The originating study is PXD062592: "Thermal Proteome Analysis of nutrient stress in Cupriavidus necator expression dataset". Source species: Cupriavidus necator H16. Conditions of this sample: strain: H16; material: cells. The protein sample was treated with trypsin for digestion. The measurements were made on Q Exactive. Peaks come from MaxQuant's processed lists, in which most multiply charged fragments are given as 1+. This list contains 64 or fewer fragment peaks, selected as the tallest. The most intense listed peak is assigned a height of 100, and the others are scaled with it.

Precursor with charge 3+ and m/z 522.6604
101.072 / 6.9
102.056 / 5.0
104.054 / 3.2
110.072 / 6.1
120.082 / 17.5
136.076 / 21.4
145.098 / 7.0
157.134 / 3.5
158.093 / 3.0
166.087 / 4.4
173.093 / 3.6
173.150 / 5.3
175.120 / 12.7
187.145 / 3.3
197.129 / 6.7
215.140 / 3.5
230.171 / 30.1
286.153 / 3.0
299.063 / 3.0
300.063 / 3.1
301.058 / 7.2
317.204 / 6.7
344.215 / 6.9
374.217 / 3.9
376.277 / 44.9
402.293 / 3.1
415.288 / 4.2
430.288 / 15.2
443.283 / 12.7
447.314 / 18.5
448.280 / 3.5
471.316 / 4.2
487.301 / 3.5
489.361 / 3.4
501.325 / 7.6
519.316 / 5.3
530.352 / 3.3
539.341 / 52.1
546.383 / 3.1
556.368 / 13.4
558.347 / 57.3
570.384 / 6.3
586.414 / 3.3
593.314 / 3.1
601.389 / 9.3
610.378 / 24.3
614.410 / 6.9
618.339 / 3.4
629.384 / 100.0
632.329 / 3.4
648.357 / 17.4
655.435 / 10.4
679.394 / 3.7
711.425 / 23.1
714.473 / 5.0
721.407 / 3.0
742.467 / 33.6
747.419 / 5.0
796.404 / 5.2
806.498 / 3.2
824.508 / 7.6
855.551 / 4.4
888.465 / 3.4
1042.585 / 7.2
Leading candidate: [TMT6plex]-SIQAILTAYK[TMT6plex] (prob. 99%)
Mods: a TMT 6/10/11-plex tag on the N-terminus and a TMT 6/10/11-plex tag on K10; Theoretical neutral mass: 1564.9594 Da; Explained intensity: 66%; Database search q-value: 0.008; Neutral mass: 1564.959 Da; Order not shown by the fragments: none
Ions assigned: 101.072 Q immonium; 136.076 Y immonium; 145.098 int(TA-CO); 173.093 int(TA); 187.145 int(LT-CO); 197.129 int(LT-H2O); 215.140 int(LT); 230.171 whole tag; 317.204 b1; 376.277 y1; 402.293 a2; 430.288 b2; 530.352 a3; 539.341 y2; 558.347 b3; 601.389 a4; 610.378 y3; 629.384 b4; 711.425 y4; 714.473 a5; 742.467 b5; 806.498 y5-H2O; 824.508 y5; 855.551 b6